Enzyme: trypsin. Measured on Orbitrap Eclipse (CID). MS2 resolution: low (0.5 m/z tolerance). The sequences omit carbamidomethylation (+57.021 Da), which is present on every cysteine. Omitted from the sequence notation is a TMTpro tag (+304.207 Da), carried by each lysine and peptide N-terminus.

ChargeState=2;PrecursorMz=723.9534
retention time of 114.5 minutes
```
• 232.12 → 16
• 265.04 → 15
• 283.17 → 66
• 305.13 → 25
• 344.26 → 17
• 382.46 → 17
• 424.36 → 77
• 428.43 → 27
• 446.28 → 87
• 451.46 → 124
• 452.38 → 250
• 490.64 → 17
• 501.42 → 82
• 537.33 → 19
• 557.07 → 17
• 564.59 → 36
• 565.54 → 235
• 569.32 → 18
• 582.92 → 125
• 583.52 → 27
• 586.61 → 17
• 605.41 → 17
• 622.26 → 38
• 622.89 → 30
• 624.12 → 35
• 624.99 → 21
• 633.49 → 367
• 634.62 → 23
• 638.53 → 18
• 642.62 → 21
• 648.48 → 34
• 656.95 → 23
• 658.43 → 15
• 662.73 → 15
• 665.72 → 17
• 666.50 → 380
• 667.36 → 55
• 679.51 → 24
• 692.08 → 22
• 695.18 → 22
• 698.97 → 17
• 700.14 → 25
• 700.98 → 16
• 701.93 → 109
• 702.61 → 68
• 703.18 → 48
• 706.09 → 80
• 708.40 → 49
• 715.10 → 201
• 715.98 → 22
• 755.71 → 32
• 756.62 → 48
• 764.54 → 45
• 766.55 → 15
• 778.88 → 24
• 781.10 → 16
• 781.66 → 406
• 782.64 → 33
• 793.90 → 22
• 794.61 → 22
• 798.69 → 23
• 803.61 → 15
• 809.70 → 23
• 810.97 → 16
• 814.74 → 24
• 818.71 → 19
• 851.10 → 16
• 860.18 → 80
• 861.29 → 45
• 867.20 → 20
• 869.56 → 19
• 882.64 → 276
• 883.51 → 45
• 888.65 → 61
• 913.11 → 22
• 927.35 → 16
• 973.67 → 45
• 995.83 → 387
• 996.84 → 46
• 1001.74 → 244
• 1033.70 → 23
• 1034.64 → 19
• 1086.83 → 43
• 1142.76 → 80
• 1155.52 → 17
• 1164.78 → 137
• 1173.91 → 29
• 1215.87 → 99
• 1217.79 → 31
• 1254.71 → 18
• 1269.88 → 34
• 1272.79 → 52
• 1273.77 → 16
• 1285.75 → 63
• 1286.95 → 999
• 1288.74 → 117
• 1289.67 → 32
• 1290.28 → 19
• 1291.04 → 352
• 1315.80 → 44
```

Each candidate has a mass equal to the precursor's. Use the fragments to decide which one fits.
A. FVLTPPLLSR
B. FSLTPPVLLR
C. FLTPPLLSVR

Answer: C

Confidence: 99%
What each peak is: 781.66: y7, 882.64: y8, 995.83: y9, 452.38: b1, 565.54: b2, 666.50: b3, 973.67: b6, 1086.83: b7, 1173.91: b8, 1272.79: b9, 764.54: y7-NH3, 648.48: b3-H2O, 424.36: a1, 715.10: parent-H2O++, 667.36: b3 isotope, 782.64: y7 isotope, 883.51: y8 isotope, 996.84: y9 isotope, 1273.77: b9 isotope